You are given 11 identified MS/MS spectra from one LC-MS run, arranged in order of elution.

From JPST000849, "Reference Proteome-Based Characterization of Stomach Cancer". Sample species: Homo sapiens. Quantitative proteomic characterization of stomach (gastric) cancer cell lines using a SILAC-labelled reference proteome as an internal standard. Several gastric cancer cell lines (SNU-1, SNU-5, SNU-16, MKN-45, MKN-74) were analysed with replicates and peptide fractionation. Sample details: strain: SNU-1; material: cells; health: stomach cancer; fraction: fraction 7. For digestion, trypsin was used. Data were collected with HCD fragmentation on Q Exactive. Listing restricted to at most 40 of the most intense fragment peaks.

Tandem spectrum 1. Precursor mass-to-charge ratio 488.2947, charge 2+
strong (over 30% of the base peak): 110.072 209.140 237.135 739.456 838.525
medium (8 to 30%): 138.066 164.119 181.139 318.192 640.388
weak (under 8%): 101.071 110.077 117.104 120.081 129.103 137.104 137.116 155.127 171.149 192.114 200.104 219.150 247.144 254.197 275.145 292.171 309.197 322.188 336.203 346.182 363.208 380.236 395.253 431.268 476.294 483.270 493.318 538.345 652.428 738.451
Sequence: HVVFIAQR[Label:13C(6)]
Probability correct: 99%
Assignments: 739.456 [y6]; 209.140 [a2]; 110.072 [imm H]; 237.135 [b2]; 838.525 [y7]; 640.388 [y5]; 318.192 [b3-H2O]; 181.139 [y1]; 493.318 [y4]; 336.203 [b3]; 363.208 [y3-NH3]; 292.171 [y2-NH3]; 380.236 [y3]; 247.144 [internal VF]; 431.268 [internal VFIA]; 200.104 [internal AQ]; 101.071 [imm Q]; 120.081 [imm F]; 476.294 [y4-NH3]; 309.197 [y2]; 483.270 [b4]; 219.150 [internal VF-CO]

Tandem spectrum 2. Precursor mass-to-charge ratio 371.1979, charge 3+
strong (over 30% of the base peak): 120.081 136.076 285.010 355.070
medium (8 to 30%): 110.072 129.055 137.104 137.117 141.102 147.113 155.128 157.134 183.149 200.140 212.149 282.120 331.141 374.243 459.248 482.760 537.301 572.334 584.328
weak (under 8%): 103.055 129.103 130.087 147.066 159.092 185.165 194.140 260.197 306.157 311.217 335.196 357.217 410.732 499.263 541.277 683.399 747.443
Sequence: FSGHVSWVGK[Label:13C(6)15N(2)]
Probability correct: 95%
Assignments: 120.081 [imm F]; 110.072 [imm H]; 212.149 [y2]; 137.117 [y1-H2O]; 282.120 [internal SGH]; 155.128 [y1]; 584.328 [y5]; 482.760 [y9²⁺]; 410.732 [y7²⁺]; 311.217 [y3]; 683.399 [y6]; 159.092 [imm W]; 194.140 [y2-H2O]

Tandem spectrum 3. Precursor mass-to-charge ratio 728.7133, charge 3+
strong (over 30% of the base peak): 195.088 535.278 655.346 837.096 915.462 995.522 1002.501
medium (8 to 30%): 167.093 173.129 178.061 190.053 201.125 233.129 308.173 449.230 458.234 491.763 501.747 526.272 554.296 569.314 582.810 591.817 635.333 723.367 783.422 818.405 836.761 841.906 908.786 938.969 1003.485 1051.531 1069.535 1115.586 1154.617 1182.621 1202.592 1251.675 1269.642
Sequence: GHLSR[Label:13C(6)]PEAQSLSPYTTSANR[Label:13C(6)]
Probability correct: 99%
Assignments: 915.462 [y8]; 195.088 [b2]; 1002.501 [y9]; 535.278 [b10²⁺]; 995.522 [y18²⁺]; 655.346 [y6]; 526.272 [b10-H2O²⁺]; 491.763 [b9²⁺]; 635.333 [b12²⁺]; 818.405 [y7]; 458.234 [y8²⁺]; 938.969 [y17²⁺]; 582.810 [b11-H2O²⁺]; 167.093 [a2]; 554.296 [y5]; 449.230 [y8-H2O²⁺]; 1269.642 [b12]; 308.173 [b3]; 501.747 [y9²⁺]; 201.125 [internal LS]; 173.129 [internal LS-CO]; 1202.592 [y11]; 1069.535 [b10]; 1182.621 [b11]; 1251.675 [b12-H2O]; 1115.586 [y10]; 591.817 [b11²⁺]; 1051.531 [b10-H2O]; 783.422 [b7]

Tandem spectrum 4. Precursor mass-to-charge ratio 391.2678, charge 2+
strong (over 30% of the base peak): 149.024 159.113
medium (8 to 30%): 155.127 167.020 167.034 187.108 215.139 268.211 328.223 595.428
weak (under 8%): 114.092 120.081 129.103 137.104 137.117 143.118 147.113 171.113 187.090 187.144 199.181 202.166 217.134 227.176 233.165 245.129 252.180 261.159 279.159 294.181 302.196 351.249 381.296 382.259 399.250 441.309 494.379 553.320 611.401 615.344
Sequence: SVTLLIK[Label:13C(6)15N(2)]
Probability correct: 99%
Assignments: 159.113 [a2]; 595.428 [y5]; 328.223 [internal TLL]; 155.127 [y1]; 268.211 [y2]; 187.108 [b2]; 381.296 [y3]; 137.117 [y1-H2O]; 494.379 [y4]; 441.309 [internal TLLI]; 382.259 [prec-H2O²⁺]

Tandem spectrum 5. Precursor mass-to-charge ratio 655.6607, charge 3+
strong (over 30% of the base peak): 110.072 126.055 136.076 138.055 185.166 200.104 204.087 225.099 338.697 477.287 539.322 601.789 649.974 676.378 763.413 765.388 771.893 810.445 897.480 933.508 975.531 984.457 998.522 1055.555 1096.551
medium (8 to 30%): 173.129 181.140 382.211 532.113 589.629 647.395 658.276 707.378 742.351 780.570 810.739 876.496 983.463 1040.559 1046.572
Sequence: AQSHSFPNYGLSHGLTSR[Label:13C(6)]
Probability correct: 90%
Assignments: 110.072 [imm H]; 539.322 [y5]; 763.413 [y7]; 933.508 [y9]; 136.076 [imm Y]; 225.099 [internal SH]; 204.087 [b4-NH3²⁺]; 676.378 [y6]; 200.104 [b2]; 338.697 [y6²⁺]; 649.974 [prec-NH3³⁺]; 601.789 [b11²⁺]; 181.140 [y1]; 382.211 [y7²⁺]; 742.351 [b14²⁺]; 876.496 [y8]

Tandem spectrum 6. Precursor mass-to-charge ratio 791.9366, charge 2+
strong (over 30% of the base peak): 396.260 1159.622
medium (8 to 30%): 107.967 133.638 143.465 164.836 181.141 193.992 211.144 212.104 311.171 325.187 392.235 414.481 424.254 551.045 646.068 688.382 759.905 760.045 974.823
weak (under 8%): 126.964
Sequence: LPNVPSSSLPAQPNR[Label:13C(6)]
Probability correct: 90%
Assignments: 1159.622 [y11]; 396.260 [a4]; 325.187 [b3]; 212.104 [internal PN]; 688.382 [y6]; 424.254 [b4]; 311.171 [internal PNV]; 392.235 [y3]; 211.144 [b2]; 181.141 [y1]

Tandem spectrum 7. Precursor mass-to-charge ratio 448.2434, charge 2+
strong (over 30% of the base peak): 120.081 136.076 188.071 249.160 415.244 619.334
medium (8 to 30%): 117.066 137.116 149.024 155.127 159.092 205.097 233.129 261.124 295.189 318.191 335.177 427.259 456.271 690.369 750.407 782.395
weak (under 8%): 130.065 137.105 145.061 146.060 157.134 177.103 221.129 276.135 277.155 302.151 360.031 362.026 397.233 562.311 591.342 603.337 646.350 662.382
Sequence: LYGFPYK[Label:13C(6)15N(2)]
Probability correct: 99%
Assignments: 136.076 [imm Y]; 415.244 [y3]; 249.160 [a2]; 619.334 [y5]; 120.081 [imm F]; 782.395 [y6]; 205.097 [internal GF]; 233.129 [internal PY-CO]; 155.127 [y1]; 261.124 [internal PY]; 318.191 [y2]; 137.116 [y1-H2O]; 302.151 [internal GFP]; 562.311 [y4]; 277.155 [b2]; 177.103 [internal GF-CO]; 397.233 [y3-H2O]

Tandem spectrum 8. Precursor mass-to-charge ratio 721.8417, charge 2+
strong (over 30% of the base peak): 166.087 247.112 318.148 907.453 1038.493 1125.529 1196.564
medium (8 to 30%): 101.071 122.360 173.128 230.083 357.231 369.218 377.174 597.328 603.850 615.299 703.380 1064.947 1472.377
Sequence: VM[Oxidation]ASMFYEVSTR[Label:13C(6)]
Probability correct: 99%
Assignments: 1196.564 [y10]; 247.112 [b2]; 1125.529 [y9]; 1038.493 [y8]; 907.453 [y7]; 318.148 [b3]; 597.328 [y5]; 369.218 [y3]

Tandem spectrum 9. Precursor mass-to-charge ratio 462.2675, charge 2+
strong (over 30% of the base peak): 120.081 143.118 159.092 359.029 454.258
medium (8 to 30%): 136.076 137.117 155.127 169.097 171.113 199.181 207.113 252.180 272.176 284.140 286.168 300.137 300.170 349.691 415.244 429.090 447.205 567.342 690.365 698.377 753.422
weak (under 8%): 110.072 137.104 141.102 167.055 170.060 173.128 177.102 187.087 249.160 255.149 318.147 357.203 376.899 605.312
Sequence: AVWLPAMK[Label:13C(6)15N(2)]
Probability correct: 99%
Assignments: 454.258 [y4]; 143.118 [a2]; 159.092 [imm W]; 753.422 [y6]; 171.113 [b2]; 272.176 [internal WL-CO]; 286.168 [y2]; 169.097 [internal PA]; 567.342 [y5]; 155.127 [y1]; 300.137 [internal PAM]; 137.117 [y1-H2O]; 300.170 [internal WL]; 357.203 [y3]; 141.102 [internal PA-CO]

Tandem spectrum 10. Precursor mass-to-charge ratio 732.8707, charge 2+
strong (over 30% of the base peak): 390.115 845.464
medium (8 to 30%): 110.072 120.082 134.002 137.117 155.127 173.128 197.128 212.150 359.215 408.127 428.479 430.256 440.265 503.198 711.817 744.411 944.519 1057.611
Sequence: EMM[Oxidation]LVTSGAVAFGK[Label:13C(6)15N(2)]
Probability correct: 85%
Other candidates: EM[Oxidation]MLVTSGAVAFGK[Label:13C(6)15N(2)], probability 10%
Assignments (top candidate): 390.115 [b3-H2O]; 845.464 [y9]; 430.256 [y4]; 944.519 [y10]; 1057.611 [y11]; 359.215 [y3]; 137.117 [y1-H2O]; 744.411 [y8]; 212.150 [y2]; 503.198 [b4-H2O]; 408.127 [b3]; 155.127 [y1]; 120.082 [imm F]

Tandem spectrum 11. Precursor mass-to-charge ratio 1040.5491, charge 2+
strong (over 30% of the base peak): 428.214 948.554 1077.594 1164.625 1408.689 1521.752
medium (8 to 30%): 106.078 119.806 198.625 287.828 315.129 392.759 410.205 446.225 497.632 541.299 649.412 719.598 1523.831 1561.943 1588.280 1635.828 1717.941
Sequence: ASSSILIDESEPTTNIQIR[Label:13C(6)]
Probability correct: 90%
Assignments: 948.554 [y8]; 1408.689 [y12]; 1164.625 [y10]; 1077.594 [y9]; 428.214 [b5-H2O]; 315.129 [b4-H2O]; 446.225 [b5]; 541.299 [b6-H2O]; 649.412 [y5]